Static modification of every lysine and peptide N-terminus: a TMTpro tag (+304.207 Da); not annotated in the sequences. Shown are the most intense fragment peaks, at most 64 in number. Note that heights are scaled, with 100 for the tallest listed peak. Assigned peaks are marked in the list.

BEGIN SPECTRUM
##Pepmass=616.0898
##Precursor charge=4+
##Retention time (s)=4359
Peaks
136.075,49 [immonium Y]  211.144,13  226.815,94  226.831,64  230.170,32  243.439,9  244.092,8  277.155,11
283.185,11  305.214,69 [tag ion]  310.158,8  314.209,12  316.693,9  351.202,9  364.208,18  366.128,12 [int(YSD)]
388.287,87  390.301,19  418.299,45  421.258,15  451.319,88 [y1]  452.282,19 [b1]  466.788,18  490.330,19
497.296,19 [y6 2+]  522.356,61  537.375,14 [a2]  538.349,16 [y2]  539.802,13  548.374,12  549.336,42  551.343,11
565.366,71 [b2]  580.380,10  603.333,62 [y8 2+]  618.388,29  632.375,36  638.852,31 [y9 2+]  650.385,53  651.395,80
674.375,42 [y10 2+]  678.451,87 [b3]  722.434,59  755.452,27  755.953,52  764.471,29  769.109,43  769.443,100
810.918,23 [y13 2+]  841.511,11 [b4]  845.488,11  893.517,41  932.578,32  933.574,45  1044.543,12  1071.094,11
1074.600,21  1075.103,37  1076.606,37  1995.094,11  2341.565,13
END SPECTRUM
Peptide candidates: {"FIIYSDAAAPDRMPASK": 0.99}
Molecular formula: C99[13C]14H179N23[15N]4O31S
Calculated mass: 2460.3332 Da
Explained intensity: 30%
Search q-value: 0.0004
Order not fixed by the main ion series: S5-A7, P10-D11, R12-A15

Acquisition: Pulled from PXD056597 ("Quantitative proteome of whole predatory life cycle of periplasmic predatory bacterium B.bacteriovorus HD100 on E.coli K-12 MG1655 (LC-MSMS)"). Sample from Bdellovibrio bacteriovorus HD100. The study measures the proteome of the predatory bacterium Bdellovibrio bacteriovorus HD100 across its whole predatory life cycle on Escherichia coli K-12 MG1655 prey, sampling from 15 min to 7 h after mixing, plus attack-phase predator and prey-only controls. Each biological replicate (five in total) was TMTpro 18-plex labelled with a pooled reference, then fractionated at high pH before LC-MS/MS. Conditions of this sample: strain: HD100 and K-12 MG1655; material: cell pellet; genotype: wild type; medium: Ca/HEPES buffer. The proteins were cleaved with trypsin. These spectra were measured on Orbitrap Fusion Lumos.